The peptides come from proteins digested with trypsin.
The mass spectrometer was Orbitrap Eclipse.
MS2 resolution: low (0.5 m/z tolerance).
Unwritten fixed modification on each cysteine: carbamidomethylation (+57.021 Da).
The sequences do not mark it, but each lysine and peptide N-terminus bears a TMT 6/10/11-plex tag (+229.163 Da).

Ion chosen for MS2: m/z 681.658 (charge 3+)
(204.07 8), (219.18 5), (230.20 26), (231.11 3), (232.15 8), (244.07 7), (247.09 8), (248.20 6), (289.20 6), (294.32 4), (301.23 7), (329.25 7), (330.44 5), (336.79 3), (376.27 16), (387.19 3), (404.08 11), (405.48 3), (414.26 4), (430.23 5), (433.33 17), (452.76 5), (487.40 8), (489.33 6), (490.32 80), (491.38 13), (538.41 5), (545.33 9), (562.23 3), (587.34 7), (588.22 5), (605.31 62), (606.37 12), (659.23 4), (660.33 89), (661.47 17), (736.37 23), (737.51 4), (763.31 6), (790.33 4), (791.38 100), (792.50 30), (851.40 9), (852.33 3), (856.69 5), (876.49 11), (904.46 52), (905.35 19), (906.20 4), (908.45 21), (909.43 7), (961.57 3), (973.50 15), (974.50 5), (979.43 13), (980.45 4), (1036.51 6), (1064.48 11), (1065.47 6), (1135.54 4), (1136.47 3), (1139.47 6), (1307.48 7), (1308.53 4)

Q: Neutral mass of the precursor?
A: A neutral mass of 2041.952 Da follows from (m/z − 1.00728) × 3.

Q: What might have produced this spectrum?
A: VTDDMLCAGDMDGGK (confidence 0.99)

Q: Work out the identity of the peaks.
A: b_5 (791.38), b_4 (660.33), y_3 (490.32), y_4 (605.31), b_6 (904.46), b_5 M+1 (792.50), y_5 (736.37), y_7 (908.45), b_6 M+1 (905.35), b_4 M+1 (661.47), y_2 (433.33), y_1 (376.27), y_8 (979.43), y_3 M+1 (491.38), y_4 M+1 (606.37), a_6 (876.49), b_7 (1064.48), y_6 (851.40), b_3 (545.33), y_7 M+1 (909.43), b_10 (1307.48), a_1 (301.23), b_1 (329.25), y_4-H2O (587.34), b_7 M+1 (1065.47), y_9 (1139.47), b_2 (430.23), y_5 M+1 (737.51), y_8 M+1 (980.45), b_10 M+1 (1308.53), b_8 (1135.54), y_6 M+1 (852.33), b_8 M+1 (1136.47)